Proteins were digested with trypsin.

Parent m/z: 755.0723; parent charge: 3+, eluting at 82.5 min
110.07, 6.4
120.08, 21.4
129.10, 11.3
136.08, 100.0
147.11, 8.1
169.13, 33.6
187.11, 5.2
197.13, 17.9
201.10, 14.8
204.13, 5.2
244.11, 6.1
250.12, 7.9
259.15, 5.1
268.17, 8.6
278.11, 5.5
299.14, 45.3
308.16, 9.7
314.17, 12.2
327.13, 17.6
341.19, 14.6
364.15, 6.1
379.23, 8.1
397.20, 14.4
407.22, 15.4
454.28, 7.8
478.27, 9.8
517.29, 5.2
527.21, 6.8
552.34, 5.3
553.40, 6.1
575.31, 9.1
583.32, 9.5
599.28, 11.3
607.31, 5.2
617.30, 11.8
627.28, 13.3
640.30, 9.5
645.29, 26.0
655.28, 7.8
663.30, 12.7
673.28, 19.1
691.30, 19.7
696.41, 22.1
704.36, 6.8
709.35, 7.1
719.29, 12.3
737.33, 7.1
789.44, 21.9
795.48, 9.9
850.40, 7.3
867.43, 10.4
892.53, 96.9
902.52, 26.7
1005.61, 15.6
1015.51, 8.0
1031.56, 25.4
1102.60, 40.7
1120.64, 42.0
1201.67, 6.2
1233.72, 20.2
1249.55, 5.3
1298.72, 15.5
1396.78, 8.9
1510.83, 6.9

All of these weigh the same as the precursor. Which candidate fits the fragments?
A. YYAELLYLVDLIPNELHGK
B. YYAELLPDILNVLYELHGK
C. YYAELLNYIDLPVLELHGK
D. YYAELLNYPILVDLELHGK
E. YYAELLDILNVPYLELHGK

The peptide is YYAELLNYIDLPVLELHGK (C).

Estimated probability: 99%
What each peak is: 110.07 Imm-H, 136.08 Imm-Y, 169.13 int PV-CO, 187.11 y2-NH3, 197.13 int PV, 204.13 y2, 278.11 int NY, 299.14 a2, 314.17 int AEL, 327.13 b2, 341.19 y3, 364.15 int YAE, 454.28 y4, 527.21 b4, 552.34 int PVLEL, 583.32 y5, 640.30 b5, 696.41 y6, 795.48 y7, 850.40 b7-NH3, 867.43 b7, 892.53 y8, 1005.61 y9, 1120.64 y10, 1233.72 y11, 1396.78 y12, 1510.83 y13